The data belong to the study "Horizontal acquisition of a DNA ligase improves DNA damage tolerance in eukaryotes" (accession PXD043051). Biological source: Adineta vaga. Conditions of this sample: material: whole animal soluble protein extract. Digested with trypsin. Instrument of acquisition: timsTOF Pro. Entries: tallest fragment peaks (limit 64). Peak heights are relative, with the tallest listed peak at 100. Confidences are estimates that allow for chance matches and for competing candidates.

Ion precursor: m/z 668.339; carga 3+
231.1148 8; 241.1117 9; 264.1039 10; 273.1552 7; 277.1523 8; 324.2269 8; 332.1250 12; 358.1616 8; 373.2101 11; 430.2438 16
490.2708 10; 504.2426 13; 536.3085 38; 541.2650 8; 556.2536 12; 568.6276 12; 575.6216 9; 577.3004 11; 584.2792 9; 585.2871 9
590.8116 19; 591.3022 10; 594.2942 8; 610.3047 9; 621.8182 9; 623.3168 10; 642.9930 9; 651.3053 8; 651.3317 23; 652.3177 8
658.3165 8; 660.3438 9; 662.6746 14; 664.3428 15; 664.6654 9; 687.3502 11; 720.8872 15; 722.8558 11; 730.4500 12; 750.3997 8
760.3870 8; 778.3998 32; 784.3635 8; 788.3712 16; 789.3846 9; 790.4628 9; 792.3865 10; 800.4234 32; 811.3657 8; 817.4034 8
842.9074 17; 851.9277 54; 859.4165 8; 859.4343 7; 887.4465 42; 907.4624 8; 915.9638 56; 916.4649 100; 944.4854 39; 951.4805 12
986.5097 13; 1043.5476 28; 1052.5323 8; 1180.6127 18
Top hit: TAGAFDLFHVGHVDFLEK
Probability: 99%
PTMs: none; Monoisotopic mass: 2001.9949 Da; Cleavages seen: 12 of 17; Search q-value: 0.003; Observed mass: 2001.995 Da; Termini: one end was not made by the enzyme; Residues whose order the peaks leave open: G3-A4, G11-H12, F15-K18
Fragment ions:
231.1148 8 (none); 241.1117 9 (none); 264.1039 10 (none); 273.1552 7 (none); 277.1523 8 (none); 324.2269 8 (none); 332.1250 12 (none); 358.1616 8 (none); 373.2101 11 (none); 430.2438 16 (none)
490.2708 10 (none); 504.2426 13 (none); 536.3085 38 (y4); 541.2650 8 (none); 556.2536 12 (none); 568.6276 12 (none); 575.6216 9 (none); 577.3004 11 (none); 584.2792 9 (none); 585.2871 9 (none)
590.8116 19 (y10++); 591.3022 10 (none); 594.2942 8 (none); 610.3047 9 (none); 621.8182 9 (none); 623.3168 10 (none); 642.9930 9 (none); 651.3053 8 (none); 651.3317 23 (y5); 652.3177 8 (none)
658.3165 8 (b7-H2O); 660.3438 9 (none); 662.6746 14 (none); 664.3428 15 (y11++); 664.6654 9 (none); 687.3502 11 (none); 720.8872 15 (y12++); 722.8558 11 (none); 730.4500 12 (none); 750.3997 8 (y6)
760.3870 8 (none); 778.3998 32 (y13++); 784.3635 8 (none); 788.3712 16 (none); 789.3846 9 (none); 790.4628 9 (none); 792.3865 10 (none); 800.4234 32 (none); 811.3657 8 (none); 817.4034 8 (none)
842.9074 17 (none); 851.9277 54 (y14++); 859.4165 8 (none); 859.4343 7 (none); 887.4465 42 (none); 907.4624 8 (none); 915.9638 56 (y16++); 916.4649 100 (y16++ 13C); 944.4854 39 (y8); 951.4805 12 (y17++)
986.5097 13 (none); 1043.5476 28 (y9); 1052.5323 8 (none); 1180.6127 18 (y10)